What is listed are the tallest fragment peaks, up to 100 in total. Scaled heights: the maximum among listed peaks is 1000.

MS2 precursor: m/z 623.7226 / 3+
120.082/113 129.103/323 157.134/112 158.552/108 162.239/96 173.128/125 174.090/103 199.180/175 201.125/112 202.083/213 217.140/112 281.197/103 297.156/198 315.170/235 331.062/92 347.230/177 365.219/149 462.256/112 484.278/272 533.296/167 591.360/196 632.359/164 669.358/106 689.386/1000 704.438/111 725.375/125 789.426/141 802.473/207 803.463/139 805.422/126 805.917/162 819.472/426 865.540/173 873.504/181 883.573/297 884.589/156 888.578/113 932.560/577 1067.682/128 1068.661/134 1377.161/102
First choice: LSLLKGVATLALGVADLSK
Posterior probability: 99%
PTMs: none
Formula: C85H153N21O25
Precursor error: +6.1 ppm
Share of listed intensity explained: 42%
Protein: Glycine--tRNA ligase beta subunit (glyS, A0A1M6A5V4)
Protein positions: 672-690
Residues the ladder does not order: L1-S2, L3-T9, L17-K19
Fragment annotation:
y1-H2O 129.103
a2 173.128
b2 201.125
y3 347.230
y4 462.256
y5 533.296
y6 632.359
y7 689.386
b15 2+ 704.438
y8 802.473
b9-H2O 865.540
y9 873.504
b9 883.573
b11 1067.682

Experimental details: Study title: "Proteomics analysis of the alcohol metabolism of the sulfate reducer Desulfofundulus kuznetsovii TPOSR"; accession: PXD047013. The biological source of the sample is Desulfofundulus sp. TPOSR. Recorded for this sample: strain: TPOSR (DSM 110707); genome: GCF_011393055.1; material: cells; treatment: lactate (20 mM) as electron donor; time: mid-exponential phase. Digested with trypsin. MS/MS on Orbitrap Exploris 480, fragmentation by HCD.